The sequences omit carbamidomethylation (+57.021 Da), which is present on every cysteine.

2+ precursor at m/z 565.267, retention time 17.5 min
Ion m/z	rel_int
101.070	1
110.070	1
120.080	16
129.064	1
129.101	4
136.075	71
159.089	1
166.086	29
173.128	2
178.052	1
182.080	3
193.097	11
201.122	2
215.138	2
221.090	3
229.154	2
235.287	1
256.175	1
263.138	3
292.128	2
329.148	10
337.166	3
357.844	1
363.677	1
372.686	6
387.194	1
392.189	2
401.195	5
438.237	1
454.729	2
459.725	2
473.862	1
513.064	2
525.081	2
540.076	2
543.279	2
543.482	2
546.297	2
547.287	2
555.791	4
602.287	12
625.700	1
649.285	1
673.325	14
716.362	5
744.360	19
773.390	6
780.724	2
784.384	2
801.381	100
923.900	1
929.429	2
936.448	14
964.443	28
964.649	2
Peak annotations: 166.086 -> y1; 329.148 -> y2; 256.175 -> b2; 602.287 -> b6; 673.325 -> b7; 337.166 -> b7^2+; 744.360 -> b8; 372.686 -> b8^2+; 801.381 -> b9; 401.195 -> b9^2+; 964.443 -> b10; 363.677 -> b8-H2O^2+; 392.189 -> b9-H2O^2+; 716.362 -> a8; 773.390 -> a9; 936.448 -> a10; 101.070 -> internal AG-CO; 129.064 -> internal AG; 193.097 -> internal GY-CO; 221.090 -> internal GY; 292.128 -> internal AGY; 120.080 -> Imm-F; 136.075 -> Imm-Y
Top candidate: RVSGSDAAGYF (high)
PTMs: none
Matched intensity: 85%
Backbone bonds with an ion: 6 of 10
Source protein: Testis-specific H1 histone (H1-7, Q75WM6)
Residues: 110-120

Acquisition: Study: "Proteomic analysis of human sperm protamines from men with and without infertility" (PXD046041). The specimen is from Homo sapiens. Experimental condition: material: sperm; extract: acid-extracted protamines, gel bands of protamine 1 and 2. Protein digestion was performed with chymotrypsin. Spectrometer: Orbitrap Fusion Lumos.